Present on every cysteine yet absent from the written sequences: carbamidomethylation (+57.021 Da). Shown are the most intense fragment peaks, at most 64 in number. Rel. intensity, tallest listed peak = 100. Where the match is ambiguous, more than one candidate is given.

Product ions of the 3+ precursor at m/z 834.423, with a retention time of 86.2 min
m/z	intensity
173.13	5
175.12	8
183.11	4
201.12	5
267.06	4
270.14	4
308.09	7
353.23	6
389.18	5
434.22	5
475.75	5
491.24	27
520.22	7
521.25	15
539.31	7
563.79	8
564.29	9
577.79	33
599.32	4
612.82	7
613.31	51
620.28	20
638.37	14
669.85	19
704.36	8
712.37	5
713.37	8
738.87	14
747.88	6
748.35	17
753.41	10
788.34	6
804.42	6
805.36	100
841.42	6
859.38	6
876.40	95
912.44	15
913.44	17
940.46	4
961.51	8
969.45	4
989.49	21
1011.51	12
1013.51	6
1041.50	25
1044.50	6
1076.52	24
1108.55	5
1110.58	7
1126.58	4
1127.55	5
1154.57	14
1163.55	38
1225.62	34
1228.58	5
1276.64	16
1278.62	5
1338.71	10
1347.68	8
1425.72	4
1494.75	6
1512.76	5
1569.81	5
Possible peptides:
* RPVWVN(+0.98)CQLALSSLAGQEGCVR | 0.90
Elemental formula: C106H173N33O33S2
Theoretical neutral mass: 2500.2315 Da
Share of listed intensity explained: 80%
Cleavages seen: 18 of 21
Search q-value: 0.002
Protein match: Putative vitellogenin-2 (A0A4D5RG15)
Order taken from the database: R1-V3, C20-V21
Ion assignments: 805.36: y7, 876.40: y8, 613.31: b10^2, 1163.55: y11, 1225.62: b10, 577.79: b9^2, 491.24: y4, 1041.50: b8, 1076.52: y10, 989.49: y9, 620.28: y5, 669.85: b11^2, 913.44: b7, 748.35: y6, 1276.64: y12, 521.25: b8^2, 1154.57: b9, 638.37: b5, 753.41: b6, 1338.71: b11, 1347.68: y13, 704.36: b12-H2O^2, 175.12: y1, 713.37: b12^2, 539.31: b4, 788.34: y7-NH3, 353.23: b3, 1494.75: b13-H2O, 747.88: b13-H2O^2, 804.42: b14-H2O^2, 859.38: y8-NH3, 434.22: y3, 201.12: int LS, 1512.76: b13, 173.13: int LS-CO, 183.11: int LS-H2O, 1425.72: b12

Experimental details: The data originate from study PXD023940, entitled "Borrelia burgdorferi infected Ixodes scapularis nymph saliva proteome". The sample: organism: Ixodes scapularis; material: saliva. The proteins underwent trypsin digestion. Run on Q Exactive.